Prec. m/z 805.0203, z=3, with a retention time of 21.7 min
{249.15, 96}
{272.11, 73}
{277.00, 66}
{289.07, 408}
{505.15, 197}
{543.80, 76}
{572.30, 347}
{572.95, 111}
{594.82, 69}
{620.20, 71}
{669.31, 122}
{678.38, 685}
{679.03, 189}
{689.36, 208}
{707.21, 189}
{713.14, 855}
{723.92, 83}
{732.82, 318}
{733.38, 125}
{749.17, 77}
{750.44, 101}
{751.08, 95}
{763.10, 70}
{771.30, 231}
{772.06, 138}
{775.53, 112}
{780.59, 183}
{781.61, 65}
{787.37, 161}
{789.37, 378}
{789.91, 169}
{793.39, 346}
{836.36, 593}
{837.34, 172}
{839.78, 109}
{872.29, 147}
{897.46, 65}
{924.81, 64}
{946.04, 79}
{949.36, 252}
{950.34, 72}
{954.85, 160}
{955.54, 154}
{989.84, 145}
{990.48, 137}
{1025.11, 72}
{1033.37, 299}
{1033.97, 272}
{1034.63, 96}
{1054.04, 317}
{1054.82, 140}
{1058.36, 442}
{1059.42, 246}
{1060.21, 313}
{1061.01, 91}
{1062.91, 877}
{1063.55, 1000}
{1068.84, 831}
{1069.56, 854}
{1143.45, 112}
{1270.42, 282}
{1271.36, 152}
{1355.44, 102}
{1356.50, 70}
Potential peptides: {"YLASGNEHWPN(+0.98)GHISEDTDNR": "98%"}
Elemental formula: C102H145N31O38
Calculated monoisotopic mass: 2412.0367 Da
Share of listed intensity explained: 65%
Observed mass: 2412.039 Da
Labelled peaks: 249.15 a2 | 272.11 y2-NH3 | 277.00 b2 | 289.07 y2 | 505.15 y4 | 543.80 y9++ | 572.30 y10++ | 620.20 y5 | 669.31 y12-H2O++ | 678.38 y12++ | 689.36 y18+++ | 713.14 y19+++ | 723.92 b13-H2O++ | 732.82 b13++ | 749.17 y6 | 771.30 y13++ | 789.37 b14++ | 836.36 y7 | 837.34 y7 13C | 839.78 y14++ | 872.29 b8 | 897.46 b16++ | 946.04 b17-H2O++ | 949.36 y8 | 950.34 y8 13C | 954.85 b17++ | 989.84 y17++ | 1033.37 y18++ | 1054.04 b19-H2O++ | 1058.36 b9 | 1059.42 b9 13C | 1062.91 b19++ | 1068.84 y19++ | 1143.45 y10 | 1270.42 b11 | 1271.36 b11 13C | 1355.44 y12 | 1356.50 y12 13C

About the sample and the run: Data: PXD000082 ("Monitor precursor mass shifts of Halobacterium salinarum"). The study covers Halobacterium salinarum and Homo sapiens. Sample details: strain: NRC-1; material: gas vesicle-depleted cell lysate; medium: complex Halobacterium medium with trace metals (CM+). The proteins had been digested by trypsin. Spectra were acquired by CID fragmentation; the instrument was LTQ Orbitrap. Expect fragment mass errors of up to 0.5 m/z.